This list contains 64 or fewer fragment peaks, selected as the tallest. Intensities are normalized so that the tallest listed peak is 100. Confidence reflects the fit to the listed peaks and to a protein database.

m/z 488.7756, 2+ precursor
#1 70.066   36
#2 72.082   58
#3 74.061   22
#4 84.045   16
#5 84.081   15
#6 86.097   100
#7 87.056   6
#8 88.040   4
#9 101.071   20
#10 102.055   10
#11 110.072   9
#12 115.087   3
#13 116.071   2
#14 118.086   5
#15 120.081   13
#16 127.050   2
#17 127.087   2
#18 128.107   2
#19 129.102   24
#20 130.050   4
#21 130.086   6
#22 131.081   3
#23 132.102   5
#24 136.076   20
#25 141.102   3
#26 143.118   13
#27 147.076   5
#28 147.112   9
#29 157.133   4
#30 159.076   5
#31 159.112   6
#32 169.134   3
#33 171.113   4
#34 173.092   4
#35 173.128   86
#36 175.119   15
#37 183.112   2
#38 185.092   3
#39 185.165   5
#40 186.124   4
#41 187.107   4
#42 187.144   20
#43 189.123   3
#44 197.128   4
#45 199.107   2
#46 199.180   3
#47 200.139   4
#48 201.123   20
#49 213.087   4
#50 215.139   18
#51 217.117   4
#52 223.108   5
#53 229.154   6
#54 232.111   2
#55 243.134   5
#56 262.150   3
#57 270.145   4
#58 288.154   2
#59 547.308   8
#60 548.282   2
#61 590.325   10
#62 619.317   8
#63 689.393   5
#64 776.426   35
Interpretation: TVSVSNTIR - 95%
Modifications: none | Calculated monoisotopic mass: 975.5349 Da | Explained intensity: 56% | Protein's organism: Danio rerio | Precursor neutral mass: 975.537 Da | Stretches of unproven order: T1-V2, S5-I8
Fragment ions:
#1 70.066   36 [?]
#2 72.082   58 [imm V]
#3 74.061   22 [a1]
#4 84.045   16 [?]
#5 84.081   15 [?]
#6 86.097   100 [imm L/I]
#7 87.056   6 [imm N]
#8 88.040   4 [?]
#9 101.071   20 [?]
#10 102.055   10 [?]
#11 110.072   9 [?]
#12 115.087   3 [?]
#13 116.071   2 [?]
#14 118.086   5 [?]
#15 120.081   13 [?]
#16 127.050   2 [?]
#17 127.087   2 [?]
#18 128.107   2 [?]
#19 129.102   24 [?]
#20 130.050   4 [?]
#21 130.086   6 [?]
#22 131.081   3 [?]
#23 132.102   5 [?]
#24 136.076   20 [?]
#25 141.102   3 [?]
#26 143.118   13 [?]
#27 147.076   5 [?]
#28 147.112   9 [?]
#29 157.133   4 [?]
#30 159.076   5 [?]
#31 159.112   6 [int. VS-CO]
#32 169.134   3 [?]
#33 171.113   4 [?]
#34 173.092   4 [?]
#35 173.128   86 [a2]
#36 175.119   15 [y1]
#37 183.112   2 [b2-H2O]
#38 185.092   3 [?]
#39 185.165   5 [?]
#40 186.124   4 [?]
#41 187.107   4 [int. VS]
#42 187.144   20 [int. TI-CO]
#43 189.123   3 [?]
#44 197.128   4 [int. TI-H2O]
#45 199.107   2 [?]
#46 199.180   3 [?]
#47 200.139   4 [?]
#48 201.123   20 [b2]
#49 213.087   4 [?]
#50 215.139   18 [int. TI]
#51 217.117   4 [?]
#52 223.108   5 [?]
#53 229.154   6 [?]
#54 232.111   2 [?]
#55 243.134   5 [?]
#56 262.150   3 [?]
#57 270.145   4 [b3-H2O]
#58 288.154   2 [b3]
#59 547.308   8 [?]
#60 548.282   2 [?]
#61 590.325   10 [y5]
#62 619.317   8 [?]
#63 689.393   5 [y6]
#64 776.426   35 [y7]

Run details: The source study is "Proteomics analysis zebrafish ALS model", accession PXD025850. The sample was sourced from Danio rerio. Protease used: trypsin. Run on Q Exactive.